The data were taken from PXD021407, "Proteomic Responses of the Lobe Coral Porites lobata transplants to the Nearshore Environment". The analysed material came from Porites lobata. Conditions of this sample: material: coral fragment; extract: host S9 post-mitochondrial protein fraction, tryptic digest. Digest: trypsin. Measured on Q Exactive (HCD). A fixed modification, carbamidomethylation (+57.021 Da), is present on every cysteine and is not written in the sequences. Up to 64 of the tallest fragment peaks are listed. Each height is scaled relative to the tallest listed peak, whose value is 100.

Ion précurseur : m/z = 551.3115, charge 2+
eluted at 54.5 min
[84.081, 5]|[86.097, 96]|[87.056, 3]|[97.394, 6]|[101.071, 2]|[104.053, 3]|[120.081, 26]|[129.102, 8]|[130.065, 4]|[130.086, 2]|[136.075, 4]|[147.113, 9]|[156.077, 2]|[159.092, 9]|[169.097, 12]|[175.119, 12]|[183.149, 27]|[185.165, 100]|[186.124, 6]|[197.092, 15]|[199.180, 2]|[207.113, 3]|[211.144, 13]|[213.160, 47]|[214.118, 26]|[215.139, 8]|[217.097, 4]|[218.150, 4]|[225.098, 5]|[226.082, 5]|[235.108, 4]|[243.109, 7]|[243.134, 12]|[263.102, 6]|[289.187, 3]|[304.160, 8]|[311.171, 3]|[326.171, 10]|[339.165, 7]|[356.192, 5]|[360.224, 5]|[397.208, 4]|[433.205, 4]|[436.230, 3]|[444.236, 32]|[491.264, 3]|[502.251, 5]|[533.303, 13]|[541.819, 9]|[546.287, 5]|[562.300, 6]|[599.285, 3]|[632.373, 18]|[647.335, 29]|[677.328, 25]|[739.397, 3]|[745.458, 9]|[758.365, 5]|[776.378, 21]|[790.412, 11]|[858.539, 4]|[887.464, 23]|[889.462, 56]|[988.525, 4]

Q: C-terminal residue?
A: That is arginine (R).

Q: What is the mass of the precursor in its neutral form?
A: 1100.608 Da, obtained as 2 × (m/z − 1.00728).

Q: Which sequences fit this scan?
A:
1. LVLETLEER, confident

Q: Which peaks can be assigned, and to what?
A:
  86.097 imm(L/I)
  175.119 y1
  185.165 a2
  213.160 b2
  215.139 int(TL)
  243.134 int(LE)
  304.160 y2
  433.205 y3
  436.230 y7-H2O++
  546.287 y4
  647.335 y5
  758.365 y6-H2O
  776.378 y6
  889.462 y7
  988.525 y8
Apparently also in the isolation window: QNILSLKER/2 at m/z 550.82, with b2 243.109, b3 356.192, y5 632.373, y6 745.458, y7 858.539